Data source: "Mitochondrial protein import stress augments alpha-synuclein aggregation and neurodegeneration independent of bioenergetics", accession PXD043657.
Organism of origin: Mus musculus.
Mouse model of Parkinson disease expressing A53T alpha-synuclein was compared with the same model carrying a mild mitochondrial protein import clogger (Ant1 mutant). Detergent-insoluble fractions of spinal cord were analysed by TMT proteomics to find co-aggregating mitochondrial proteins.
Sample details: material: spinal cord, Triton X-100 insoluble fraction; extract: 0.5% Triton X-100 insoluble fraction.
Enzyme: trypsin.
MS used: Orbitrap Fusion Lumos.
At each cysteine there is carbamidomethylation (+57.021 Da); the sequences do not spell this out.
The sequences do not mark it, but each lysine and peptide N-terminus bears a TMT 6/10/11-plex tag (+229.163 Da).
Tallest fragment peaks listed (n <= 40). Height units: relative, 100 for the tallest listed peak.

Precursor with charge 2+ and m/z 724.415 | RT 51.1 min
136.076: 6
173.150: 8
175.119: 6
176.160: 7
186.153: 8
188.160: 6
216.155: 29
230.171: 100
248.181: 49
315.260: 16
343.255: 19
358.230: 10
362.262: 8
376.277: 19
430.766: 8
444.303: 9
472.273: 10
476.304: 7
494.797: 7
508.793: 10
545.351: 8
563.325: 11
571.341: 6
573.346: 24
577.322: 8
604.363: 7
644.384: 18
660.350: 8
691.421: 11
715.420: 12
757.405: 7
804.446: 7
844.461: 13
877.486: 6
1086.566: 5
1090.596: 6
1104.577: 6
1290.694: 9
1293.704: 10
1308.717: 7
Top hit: QNVADSVEK
P(correct): 0.99
Modified residues: only the fixed ones
Molecular formula: C56[13C]8H108N14[15N]2O21
Intensity explained: 33%
Cleavages seen: 5 of 8
Species: Mus musculus
Observed mass: 1446.815 Da
Order not fixed by the main ion series: A4-D5, S6-E8
Annotated peaks: 230.171 = whole tag, 358.230 = b1, 376.277 = y1, 472.273 = b2, 571.341 = b3, 691.421 = y4, 757.405 = b5, 877.486 = y6, 1090.596 = y8